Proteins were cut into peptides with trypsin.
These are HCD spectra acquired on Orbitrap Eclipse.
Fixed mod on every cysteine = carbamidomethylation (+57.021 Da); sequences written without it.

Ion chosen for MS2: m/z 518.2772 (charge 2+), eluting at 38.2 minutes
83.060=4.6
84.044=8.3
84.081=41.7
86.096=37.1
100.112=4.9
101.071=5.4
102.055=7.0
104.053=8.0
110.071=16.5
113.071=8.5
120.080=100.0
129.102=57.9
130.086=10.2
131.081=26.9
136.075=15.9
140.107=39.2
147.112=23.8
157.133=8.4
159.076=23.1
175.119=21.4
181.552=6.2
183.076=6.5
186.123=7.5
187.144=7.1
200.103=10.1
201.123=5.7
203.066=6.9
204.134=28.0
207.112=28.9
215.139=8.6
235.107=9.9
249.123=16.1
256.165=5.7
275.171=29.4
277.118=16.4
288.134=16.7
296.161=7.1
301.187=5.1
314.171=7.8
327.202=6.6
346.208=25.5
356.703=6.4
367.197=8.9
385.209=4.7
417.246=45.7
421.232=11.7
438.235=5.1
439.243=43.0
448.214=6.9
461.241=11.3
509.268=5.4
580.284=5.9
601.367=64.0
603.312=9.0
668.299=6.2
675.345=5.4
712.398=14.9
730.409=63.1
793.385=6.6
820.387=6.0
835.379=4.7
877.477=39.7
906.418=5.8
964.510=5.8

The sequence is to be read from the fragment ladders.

The 2+ precursor at m/z 518.2772 corresponds to a neutral mass of 1034.540 Da.

Start at 19.018 (water plus a proton) and follow the y series from the C-terminus:
y1 147.112: +128.094 = K
y2 204.134: +57.022 = G
y3 275.171: +71.037 = A
y4 346.208: +71.037 = A
y5 417.246: +71.038 = A
y? 601.367: +184.121 = maybe A + L/I; order not shown
y? 730.409: +129.042 = E
y? 877.477: +147.068 = F
y? 964.510: +87.033 = S
From: last y ion; to: whole peptide (MH+); difference: 71.04 = A

So far the sequence reads ASFE[184.121 Da]AAAGK, with masses in place of the unread parts.

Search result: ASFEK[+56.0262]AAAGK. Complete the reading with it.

184.121: K[+56.0262], 184.121 by calculation
Peptide mass: 1034.540 Da (calculated).

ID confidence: good
Assigned peaks: immonium E-H2O at 84.04; immonium K-NH3 at 84.08; immonium E at 102.06; immonium F at 120.08; y1-H2O at 129.10; y1-NH3 at 130.09; a2 at 131.08; y1 at 147.11; b2 at 159.08; y2-H2O at 186.12; int AAG at 200.10; y2 at 204.13; int SF-CO at 207.11; int SF at 235.11; int FE-CO at 249.12; int K[+56.0262]A at 256.17; y3 at 275.17; int FE at 277.12; b3-H2O at 288.13; int EK[+56.0262]-H2O at 296.16; y6²⁺ at 301.19; int EK[+56.0262] at 314.17; int K[+56.0262]AA at 327.20; y4 at 346.21; y7-H2O²⁺ at 356.70; int EK[+56.0262]A-H2O at 367.20; int EK[+56.0262]A at 385.21; y5 at 417.25; y8²⁺ at 439.24; int FEK[+56.0262] at 461.24; prec-H2O²⁺ at 509.27; y6 at 601.37; y7-H2O at 712.40; y7 at 730.41; y8 at 877.48; y9 at 964.51